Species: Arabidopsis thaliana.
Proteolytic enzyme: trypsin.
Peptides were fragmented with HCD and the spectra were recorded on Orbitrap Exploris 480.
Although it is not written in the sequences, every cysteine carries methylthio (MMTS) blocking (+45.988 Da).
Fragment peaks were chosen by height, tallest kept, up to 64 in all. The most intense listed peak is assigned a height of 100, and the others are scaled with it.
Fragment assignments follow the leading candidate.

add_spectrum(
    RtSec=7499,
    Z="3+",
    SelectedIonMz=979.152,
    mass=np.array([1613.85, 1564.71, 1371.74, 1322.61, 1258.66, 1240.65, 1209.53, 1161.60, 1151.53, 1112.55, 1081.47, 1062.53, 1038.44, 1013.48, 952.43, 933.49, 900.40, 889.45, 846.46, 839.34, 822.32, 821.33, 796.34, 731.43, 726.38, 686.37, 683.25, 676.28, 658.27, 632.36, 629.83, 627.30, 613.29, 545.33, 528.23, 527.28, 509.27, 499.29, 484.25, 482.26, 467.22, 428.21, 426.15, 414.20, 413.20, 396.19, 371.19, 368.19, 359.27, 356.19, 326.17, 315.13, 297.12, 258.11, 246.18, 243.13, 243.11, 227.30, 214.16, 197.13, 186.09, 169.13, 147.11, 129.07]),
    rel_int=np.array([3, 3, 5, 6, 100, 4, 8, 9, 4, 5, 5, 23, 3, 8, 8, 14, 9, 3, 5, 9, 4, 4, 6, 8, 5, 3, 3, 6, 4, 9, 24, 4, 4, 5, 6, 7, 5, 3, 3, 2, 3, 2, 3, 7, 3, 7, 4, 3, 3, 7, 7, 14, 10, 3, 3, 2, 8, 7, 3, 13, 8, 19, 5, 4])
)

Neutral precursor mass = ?
From (m/z − 1.00728) × 3 we get 2934.434 Da.

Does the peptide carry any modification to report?
Nope.

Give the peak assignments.
147.11 -> y1, 246.18 -> y2, 359.27 -> y3, 545.33 -> y5, 632.36 -> y6, 731.43 -> y7, 846.46 -> y8, 933.49 -> y9, 1062.53 -> y10, 1161.60 -> y11, 1258.66 -> y12, 629.83 -> y12++, 1371.74 -> y13, 686.37 -> y13++, 1613.85 -> y16, 315.13 -> b3, 414.20 -> b4, 527.28 -> b5, 676.28 -> b6, 839.34 -> b7, 952.43 -> b8, 1081.47 -> b9, 1209.53 -> b10, 1322.61 -> b11, 1564.71 -> b14, 1240.65 -> y12-H2O, 297.12 -> b3-H2O, 396.19 -> b4-H2O, 509.27 -> b5-H2O, 658.27 -> b6-H2O, 821.33 -> b7-H2O, 822.32 -> b7-NH3, 499.29 -> a5, 169.13 -> int(PV-CO), 186.09 -> int(GQ), 197.13 -> int(PV), 243.11 -> int(GGQ), 243.13 -> int(IE), 258.11 -> int(EQ), 326.17 -> int(PVE), 356.19 -> int(QLGG), 371.19 -> int(IEQ), 413.20 -> int(PVES), 426.15 -> int(LCY), 428.21 -> int(EQLG), 528.23 -> int(PVESD), 627.30 -> int(PVESDV)

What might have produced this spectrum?
EGQVLCYIEQLGGQIPVESDVSGEIVK
Est. probability: 99%

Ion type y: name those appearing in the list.
y1, y2, y3, y5, y6, y7, y8, y9, y10, y11, y12, y13 and y16.

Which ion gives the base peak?
m/z 1258.66 represents y12, namely the last 12 residues (PVESDVSGEIVK), charge 1+.

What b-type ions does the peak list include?
b3, b4, b5, b6, b7, b8, b9, b10, b11 and b14.